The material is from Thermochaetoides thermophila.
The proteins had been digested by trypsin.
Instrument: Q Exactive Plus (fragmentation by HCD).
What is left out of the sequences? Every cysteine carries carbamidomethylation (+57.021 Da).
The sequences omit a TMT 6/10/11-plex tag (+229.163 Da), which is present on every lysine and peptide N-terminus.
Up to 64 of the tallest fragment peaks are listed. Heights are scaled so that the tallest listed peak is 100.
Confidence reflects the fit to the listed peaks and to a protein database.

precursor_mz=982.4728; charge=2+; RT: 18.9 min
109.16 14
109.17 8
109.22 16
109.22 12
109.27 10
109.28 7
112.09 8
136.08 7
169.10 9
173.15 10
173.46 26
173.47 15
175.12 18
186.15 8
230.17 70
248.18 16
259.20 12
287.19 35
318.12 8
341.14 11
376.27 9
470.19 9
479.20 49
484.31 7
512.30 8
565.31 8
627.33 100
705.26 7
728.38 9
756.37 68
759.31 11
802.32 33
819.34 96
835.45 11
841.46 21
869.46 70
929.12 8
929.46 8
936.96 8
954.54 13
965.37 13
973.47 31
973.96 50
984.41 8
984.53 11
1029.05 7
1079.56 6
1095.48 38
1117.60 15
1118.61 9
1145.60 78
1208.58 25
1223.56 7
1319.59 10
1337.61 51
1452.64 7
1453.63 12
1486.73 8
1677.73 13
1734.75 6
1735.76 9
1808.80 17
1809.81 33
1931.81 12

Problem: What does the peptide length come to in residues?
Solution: A total of 15 residues.

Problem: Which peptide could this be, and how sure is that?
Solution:
#1 GPQDEILYPNEGSCR, near certain, 99%

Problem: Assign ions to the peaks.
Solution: immonium R-NH3 (112.09); immonium Y (136.08); y_1 (175.12); whole tag (230.17); a_1 (259.20); b_1 (287.19); y_2-NH3 (318.12); PQD internal (341.14); PQDE internal (470.19); y_4 (479.20); a_3 (484.31); b_3 (512.30); b_4 (627.33); y_6-NH3 (705.26); a_5 (728.38); b_5 (756.37); y_7-NH3 (802.32); y_7 (819.34); a_6 (841.46); b_6 (869.46); y_8-NH3 (965.37); precursor-H2O^2 (973.47); precursor-NH3^2 (973.96); y_9 (1095.48); b_8 (1145.60); y_10 (1208.58); y_11-H2O (1319.59); y_11 (1337.61); y_12 (1452.64); y_12 M+1 (1453.63)

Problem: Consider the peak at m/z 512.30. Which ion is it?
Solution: The ion b_3 gives the peak at m/z 512.30; it corresponds to the first 3 residues (GPQ), charge 1+.

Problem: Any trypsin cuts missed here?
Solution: None.

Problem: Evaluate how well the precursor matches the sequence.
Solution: The m/z should be 982.4727 in theory, so the error is +0.1 ppm.